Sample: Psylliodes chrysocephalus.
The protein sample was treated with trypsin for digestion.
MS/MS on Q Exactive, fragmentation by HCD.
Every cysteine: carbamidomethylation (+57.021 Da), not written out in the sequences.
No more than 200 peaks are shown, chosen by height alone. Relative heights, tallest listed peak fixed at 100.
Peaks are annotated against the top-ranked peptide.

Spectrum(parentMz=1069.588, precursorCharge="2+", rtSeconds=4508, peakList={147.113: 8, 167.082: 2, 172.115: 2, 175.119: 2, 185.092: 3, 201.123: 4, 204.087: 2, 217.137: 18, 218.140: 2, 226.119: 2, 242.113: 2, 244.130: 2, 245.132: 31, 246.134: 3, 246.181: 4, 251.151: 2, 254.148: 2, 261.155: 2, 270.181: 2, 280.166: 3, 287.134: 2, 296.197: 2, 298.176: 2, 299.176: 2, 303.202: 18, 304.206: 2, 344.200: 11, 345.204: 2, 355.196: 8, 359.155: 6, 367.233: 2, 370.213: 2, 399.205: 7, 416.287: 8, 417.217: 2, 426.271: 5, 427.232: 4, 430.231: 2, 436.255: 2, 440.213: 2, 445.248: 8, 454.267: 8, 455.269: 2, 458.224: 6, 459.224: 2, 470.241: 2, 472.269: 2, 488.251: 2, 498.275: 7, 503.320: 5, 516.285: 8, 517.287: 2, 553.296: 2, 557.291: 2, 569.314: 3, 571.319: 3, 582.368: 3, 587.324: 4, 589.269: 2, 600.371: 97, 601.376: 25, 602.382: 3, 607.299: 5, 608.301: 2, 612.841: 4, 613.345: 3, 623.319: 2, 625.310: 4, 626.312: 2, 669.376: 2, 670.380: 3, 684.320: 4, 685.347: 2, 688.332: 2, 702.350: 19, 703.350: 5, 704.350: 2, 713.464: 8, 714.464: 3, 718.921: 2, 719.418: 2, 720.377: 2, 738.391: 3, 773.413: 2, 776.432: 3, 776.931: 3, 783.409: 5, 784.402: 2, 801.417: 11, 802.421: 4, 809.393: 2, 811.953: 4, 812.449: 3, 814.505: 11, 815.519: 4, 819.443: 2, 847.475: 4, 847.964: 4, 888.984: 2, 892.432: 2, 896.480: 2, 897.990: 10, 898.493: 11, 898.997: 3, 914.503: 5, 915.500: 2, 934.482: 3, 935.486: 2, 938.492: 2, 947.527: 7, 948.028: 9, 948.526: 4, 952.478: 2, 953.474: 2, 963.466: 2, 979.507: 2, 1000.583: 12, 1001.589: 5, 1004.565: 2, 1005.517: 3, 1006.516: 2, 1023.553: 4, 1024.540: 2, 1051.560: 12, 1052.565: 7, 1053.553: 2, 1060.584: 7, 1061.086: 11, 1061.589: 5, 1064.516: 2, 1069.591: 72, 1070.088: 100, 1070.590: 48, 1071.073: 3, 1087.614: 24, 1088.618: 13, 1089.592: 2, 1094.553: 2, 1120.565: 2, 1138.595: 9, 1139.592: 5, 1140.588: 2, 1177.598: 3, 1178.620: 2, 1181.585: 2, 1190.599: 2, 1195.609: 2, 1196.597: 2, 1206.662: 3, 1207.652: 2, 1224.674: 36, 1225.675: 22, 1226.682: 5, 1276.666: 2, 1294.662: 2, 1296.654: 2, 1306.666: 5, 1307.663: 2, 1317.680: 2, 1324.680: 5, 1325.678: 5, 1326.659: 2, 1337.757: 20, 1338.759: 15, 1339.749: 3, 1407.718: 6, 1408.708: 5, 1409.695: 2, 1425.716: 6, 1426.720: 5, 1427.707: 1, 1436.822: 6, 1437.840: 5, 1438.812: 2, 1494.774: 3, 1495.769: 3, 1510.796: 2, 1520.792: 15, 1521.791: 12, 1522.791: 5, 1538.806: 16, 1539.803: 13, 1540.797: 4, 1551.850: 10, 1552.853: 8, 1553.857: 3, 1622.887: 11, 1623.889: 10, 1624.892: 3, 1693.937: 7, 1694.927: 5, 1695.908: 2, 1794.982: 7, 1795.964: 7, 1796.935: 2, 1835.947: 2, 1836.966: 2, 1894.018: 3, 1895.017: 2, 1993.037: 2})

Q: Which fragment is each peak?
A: 147.11 = y1; 167.08 = int. PS-H2O; 185.09 = int. PS; 201.12 = int. VT; 217.14 = a2; 218.14 = a2 isotope; 226.12 = int. TAA-H2O; 244.13 = int. TAA; 245.13 = b2; 246.13 = b2 isotope; 246.18 = y2; 251.15 = int. IH; 270.18 = int. LGV; 280.17 = int. IPS-H2O; 298.18 = int. IPS; 303.20 = y3; 304.21 = y3 isotope; 344.20 = b3; 345.20 = b3 isotope; 355.20 = int. PSLG; 359.16 = int. TAAD; 416.29 = y4; 427.23 = b4-H2O; 445.25 = b4; 454.27 = int. PSLGV; 455.27 = int. PSLGV isotope; 488.25 = int. SWTI; 498.28 = b5-H2O; 503.32 = y5; 516.29 = b5; 517.29 = b5 isotope; 569.31 = b6-H2O; 582.37 = y6-H2O; 587.32 = b6; 600.37 = y6; 601.38 = y6 isotope; 602.38 = y6 2nd isotope; 612.84 = y11 2+; 613.35 = y11 2+ isotope; 669.38 = y12 2+; 702.35 = b7; 703.35 = b7 isotope; 704.35 = b7 2nd isotope; 713.46 = y7; 714.46 = y7 isotope; 718.92 = y13 2+; 719.42 = y13 2+ isotope; 776.43 = y14 2+; 776.93 = y14 2+ isotope; 783.41 = b8-H2O; 801.42 = b8; 802.42 = b8 isotope; 811.95 = y15 2+; 812.45 = y15 2+ isotope; 814.51 = y8; 847.48 = y16 2+; 888.98 = y17-H2O 2+; 897.99 = y17 2+; 898.49 = y17 2+ isotope; 899.00 = y17 2+ 2nd isotope; 914.50 = b9; 915.50 = b9 isotope; 947.53 = y18 2+; 948.03 = y18 2+ isotope; 948.53 = y18 2+ 2nd isotope; 1000.58 = y9; 1001.59 = y9 isotope; 1051.56 = b10; 1052.57 = b10 isotope; 1060.58 = precursor-H2O 2+; 1061.09 = precursor-NH3 2+; 1061.59 = precursor-NH3 2+ isotope; 1069.59 = precursor 2+; 1070.09 = precursor 2+ isotope; 1070.59 = precursor 2+ 2nd isotope; 1087.61 = y10; 1088.62 = y10 isotope; 1138.60 = b11; 1139.59 = b11 isotope; 1140.59 = b11 2nd isotope; 1206.66 = y11-H2O; 1224.67 = y11; 1225.68 = y11 isotope; 1226.68 = y11 2nd isotope; 1306.67 = b12-H2O; 1307.66 = b12-H2O isotope; 1324.68 = b12; 1325.68 = b12 isotope; 1337.76 = y12; 1338.76 = y12 isotope; 1407.72 = b13-H2O; 1425.72 = b13; 1426.72 = b13 isotope; 1436.82 = y13; 1520.79 = b14-H2O; 1521.79 = b14-H2O isotope; 1522.79 = b14-H2O 2nd isotope; 1538.81 = b14; 1539.80 = b14 isotope; 1540.80 = b14 2nd isotope; 1551.85 = y14; 1552.85 = y14 isotope; 1553.86 = y14 2nd isotope; 1622.89 = y15; 1623.89 = y15 isotope; 1624.89 = y15 2nd isotope; 1693.94 = y16; 1694.93 = y16 isotope; 1794.98 = y17

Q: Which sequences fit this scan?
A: MLVTAADVIHSWTIPSLGVK, very strong